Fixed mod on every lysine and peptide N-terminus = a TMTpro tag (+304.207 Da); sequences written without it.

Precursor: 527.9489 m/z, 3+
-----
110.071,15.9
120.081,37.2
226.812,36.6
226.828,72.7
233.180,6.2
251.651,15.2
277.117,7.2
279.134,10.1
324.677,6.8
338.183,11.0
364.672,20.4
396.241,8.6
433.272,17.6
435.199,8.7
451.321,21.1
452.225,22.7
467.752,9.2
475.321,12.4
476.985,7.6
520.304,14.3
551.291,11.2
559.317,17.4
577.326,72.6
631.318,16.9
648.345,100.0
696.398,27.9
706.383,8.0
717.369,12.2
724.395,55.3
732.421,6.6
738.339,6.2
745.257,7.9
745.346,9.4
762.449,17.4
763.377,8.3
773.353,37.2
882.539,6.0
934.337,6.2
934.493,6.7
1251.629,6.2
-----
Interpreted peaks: no assignments
Peptide matches: no reliable match
Measured neutral mass: 1580.825 Da

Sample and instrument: Peptides were generated by digestion with trypsin. Spectra from Orbitrap Fusion Lumos.